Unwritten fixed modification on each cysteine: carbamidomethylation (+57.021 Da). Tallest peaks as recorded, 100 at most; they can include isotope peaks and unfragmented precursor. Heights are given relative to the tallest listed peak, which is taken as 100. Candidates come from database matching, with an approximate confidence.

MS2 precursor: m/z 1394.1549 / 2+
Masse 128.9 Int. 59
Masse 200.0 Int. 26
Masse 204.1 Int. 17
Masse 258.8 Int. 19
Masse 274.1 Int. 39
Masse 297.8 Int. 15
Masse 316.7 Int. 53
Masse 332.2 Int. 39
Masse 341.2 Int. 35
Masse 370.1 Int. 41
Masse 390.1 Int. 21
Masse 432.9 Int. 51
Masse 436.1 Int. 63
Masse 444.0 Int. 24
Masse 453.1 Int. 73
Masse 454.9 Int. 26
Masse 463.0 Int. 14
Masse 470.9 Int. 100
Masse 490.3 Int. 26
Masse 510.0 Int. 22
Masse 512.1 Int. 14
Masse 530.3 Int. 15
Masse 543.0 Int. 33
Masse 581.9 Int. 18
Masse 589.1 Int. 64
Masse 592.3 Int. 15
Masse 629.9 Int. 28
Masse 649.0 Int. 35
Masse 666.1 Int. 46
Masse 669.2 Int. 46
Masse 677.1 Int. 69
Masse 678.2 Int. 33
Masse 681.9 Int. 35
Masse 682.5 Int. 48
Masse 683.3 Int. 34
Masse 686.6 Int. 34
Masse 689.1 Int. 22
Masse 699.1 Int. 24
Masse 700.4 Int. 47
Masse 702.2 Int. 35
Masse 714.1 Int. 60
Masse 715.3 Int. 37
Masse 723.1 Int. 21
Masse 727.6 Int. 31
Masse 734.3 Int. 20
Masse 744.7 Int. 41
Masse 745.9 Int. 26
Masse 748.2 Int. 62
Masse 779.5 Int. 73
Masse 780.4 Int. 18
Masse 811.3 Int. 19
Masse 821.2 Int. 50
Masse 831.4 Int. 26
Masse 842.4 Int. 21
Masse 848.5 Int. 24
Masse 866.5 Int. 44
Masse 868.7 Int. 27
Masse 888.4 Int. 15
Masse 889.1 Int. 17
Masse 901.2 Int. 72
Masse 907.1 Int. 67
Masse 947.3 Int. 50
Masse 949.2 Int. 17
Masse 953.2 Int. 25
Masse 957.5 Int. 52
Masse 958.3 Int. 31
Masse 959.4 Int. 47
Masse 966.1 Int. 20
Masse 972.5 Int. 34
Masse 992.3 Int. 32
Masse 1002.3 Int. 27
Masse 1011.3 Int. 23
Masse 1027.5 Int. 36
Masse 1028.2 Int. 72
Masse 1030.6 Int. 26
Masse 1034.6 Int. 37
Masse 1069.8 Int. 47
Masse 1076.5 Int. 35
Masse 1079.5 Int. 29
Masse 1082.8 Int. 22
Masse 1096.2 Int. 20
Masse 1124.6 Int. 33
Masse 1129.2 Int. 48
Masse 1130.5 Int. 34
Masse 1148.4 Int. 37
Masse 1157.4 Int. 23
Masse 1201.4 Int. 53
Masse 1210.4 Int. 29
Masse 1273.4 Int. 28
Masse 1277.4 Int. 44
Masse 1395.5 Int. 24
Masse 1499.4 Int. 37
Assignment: TPSGQTQQFATAATSTGAAGSSTSTGTGQK, probability 90%
Mods: none | Calculated monoisotopic mass: 2786.2955 Da | Error: -0.1 ppm | Bonds covered: 9 of 29 | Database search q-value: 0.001 | Neutral mass: 2786.295 Da
Marked peaks: y3 +GQK = 332.2 | y4 +T = 432.9 | y5 +G = 490.3 | y8 +TST = 779.5 | y9 +S = 866.5 | y10 +S = 953.2 | y21^2 = 907.1 | b5 = 470.9 | b7 +TQ = 700.4 | b5-H2O = 453.1 | b8-NH3 = 811.3 | b11-NH3 = 1130.5 | b12-NH3 = 1201.4 | y8 isotope = 780.4

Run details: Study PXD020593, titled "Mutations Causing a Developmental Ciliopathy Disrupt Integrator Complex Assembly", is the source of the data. Species in the dataset: Drosophila melanogaster and Homo sapiens. Sample details: strain: S2. The digestion used trypsin. For these measurements the instrument was Orbitrap Fusion. MS2 resolution: low (0.5 m/z tolerance).